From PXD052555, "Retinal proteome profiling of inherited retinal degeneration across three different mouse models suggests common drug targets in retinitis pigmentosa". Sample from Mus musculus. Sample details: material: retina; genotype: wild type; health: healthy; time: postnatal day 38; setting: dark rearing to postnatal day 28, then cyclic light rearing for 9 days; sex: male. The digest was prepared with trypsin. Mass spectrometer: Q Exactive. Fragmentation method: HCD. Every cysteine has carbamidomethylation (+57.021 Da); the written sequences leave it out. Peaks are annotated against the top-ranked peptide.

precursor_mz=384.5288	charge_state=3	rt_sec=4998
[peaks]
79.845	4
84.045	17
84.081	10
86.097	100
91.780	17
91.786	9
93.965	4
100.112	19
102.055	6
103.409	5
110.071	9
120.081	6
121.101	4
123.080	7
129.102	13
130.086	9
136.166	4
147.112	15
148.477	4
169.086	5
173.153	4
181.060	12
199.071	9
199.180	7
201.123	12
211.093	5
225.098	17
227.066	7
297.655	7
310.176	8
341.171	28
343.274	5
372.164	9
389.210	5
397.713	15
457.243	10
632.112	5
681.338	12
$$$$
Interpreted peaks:
147.11  y1 +K
310.18  y2 +Y
457.24  y3 +F
297.66  y4^2+ +H
681.34  y5 +S
341.17  y5^2+
397.71  y6^2+ +L
129.10  y1-H2O
130.09  y1-NH3
227.07  b2-H2O
102.06  a1
201.12  int LS
225.10  int SH
372.16  int SHF
84.05  E-H2O immonium
84.08  K-NH3 immonium
86.10  L/I immonium
110.07  H immonium
120.08  F immonium
Proposed sequence: EDLLSHFYK (prob. 99%)
Formula: C54H78N12O16 | Calculated monoisotopic mass: 1150.5659 Da | Mass error: -1.1 ppm | From protein: Acyl-CoA:lysophosphatidylglycerol acyltransferase 1 (Lpgat1, Q91YX5) | Location: 311-319